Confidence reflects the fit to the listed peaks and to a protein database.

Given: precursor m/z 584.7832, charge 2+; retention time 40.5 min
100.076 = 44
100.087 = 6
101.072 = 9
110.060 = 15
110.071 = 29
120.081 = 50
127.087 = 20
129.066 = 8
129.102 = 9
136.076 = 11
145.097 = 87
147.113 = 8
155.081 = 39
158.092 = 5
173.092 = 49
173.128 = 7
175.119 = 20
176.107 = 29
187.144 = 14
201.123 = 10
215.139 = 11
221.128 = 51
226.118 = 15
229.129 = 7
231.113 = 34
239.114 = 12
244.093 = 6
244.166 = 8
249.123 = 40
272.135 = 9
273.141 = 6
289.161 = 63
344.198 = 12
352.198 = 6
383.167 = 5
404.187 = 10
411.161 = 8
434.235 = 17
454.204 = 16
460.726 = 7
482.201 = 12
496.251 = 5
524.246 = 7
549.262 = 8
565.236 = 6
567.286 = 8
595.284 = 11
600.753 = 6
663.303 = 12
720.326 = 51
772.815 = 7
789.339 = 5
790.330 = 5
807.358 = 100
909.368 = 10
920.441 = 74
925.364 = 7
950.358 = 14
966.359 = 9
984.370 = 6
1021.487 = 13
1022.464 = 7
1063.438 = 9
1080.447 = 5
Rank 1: FTLSGNDSATR
Reliability: 99%
Next best: none found
Theoretical neutral mass: 1167.5520 Da; Bonds covered: 8 of 10; Measured neutral mass: 1167.552 Da; Order not fixed by the main ion series: S8-T10
Fragment assignments:
- y1, 175.119
- y4, 434.235
- y5, 549.262
- y6, 663.303
- y7, 720.326
- y8, 807.358
- y8(2+), 404.187
- y9, 920.441
- y9(2+), 460.726
- y10, 1021.487
- b2, 249.123
- y1-NH3, 158.092
- y8-H2O, 789.339
- y8-NH3, 790.330
- b2-H2O, 231.113
- b3-H2O, 344.198
- a2, 221.128
- int(AT-CO), 145.097
- int(AT-H2O), 155.081
- int(AT), 173.092
- int(LS-CO), 173.128
- int(TL-CO), 187.144
- int(LS), 201.123
- int(TL), 215.139
- imm. F, 120.081

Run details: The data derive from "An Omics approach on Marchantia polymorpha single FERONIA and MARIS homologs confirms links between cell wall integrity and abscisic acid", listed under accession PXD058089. This sample is of Marchantia polymorpha origin. Experimental condition: run type: fraction series; material: thallus with rhizoids; pooled conditions: Tak-1, Tak-2, Mpfer-1, Mpmri-1; extract: strong cation exchange fractionation; fraction: SCX fraction 6. Enzyme: trypsin. Mass spectrometer Q Exactive Plus, fragmentation HCD.